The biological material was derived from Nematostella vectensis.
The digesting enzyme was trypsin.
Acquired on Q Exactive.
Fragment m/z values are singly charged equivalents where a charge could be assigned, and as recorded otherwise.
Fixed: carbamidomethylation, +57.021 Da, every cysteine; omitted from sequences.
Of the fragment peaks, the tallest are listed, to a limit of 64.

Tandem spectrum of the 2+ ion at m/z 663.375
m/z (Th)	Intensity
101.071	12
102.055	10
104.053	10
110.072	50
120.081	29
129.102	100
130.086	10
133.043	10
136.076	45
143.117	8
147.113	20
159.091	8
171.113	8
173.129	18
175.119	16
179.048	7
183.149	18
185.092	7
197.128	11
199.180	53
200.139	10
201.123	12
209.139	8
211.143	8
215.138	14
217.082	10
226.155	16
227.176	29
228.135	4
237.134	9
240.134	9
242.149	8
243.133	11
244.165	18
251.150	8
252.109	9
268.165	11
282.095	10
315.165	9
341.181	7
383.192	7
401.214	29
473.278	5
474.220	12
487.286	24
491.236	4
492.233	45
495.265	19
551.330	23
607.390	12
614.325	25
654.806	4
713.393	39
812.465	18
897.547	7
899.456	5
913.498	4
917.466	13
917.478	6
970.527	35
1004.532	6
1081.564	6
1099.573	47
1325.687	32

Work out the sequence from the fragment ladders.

The 2+ precursor at m/z 663.375 corresponds to a neutral mass of 1324.735 Da.

The y-ion series, read from the C-terminus, with a start of 19.018 (water plus a proton):
y1 175.119: +156.101 = R
y3 401.214: +226.095 = possibly E + P (order not shown)
y5 614.325: +213.111 = possibly G + R, or N + V (order not shown)
y6 713.393: +99.068 = V
y7 812.465: +99.072 = V
y8 913.498: +101.033 = T
y9 970.527: +57.029 = G
y10 1099.573: +129.046 = E
Final y -> MH+: 226.17 = perhaps L/I + L/I

From these steps alone: <gap 226.17>EGTVV<gap 213.111><gap 226.095>R.

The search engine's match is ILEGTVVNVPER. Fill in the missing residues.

226.17: IL, 226.168 by calculation
213.111: NV, 213.111 by calculation
226.095: PE, 226.095 by calculation
Its calculated mass is 1324.735 Da, and the precursor gives 1324.735.

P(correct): 0.99
Ions assigned: {"a_2": 199.180, "y_10": 1099.573, "y_6": 713.393, "y_9": 970.527, "b_2": 227.176, "y_3": 401.214, "y_5": 614.325, "y_7": 812.465, "y_1": 175.119, "E immonium": 102.055, "y_10-H2O": 1081.564, "y_8": 913.498}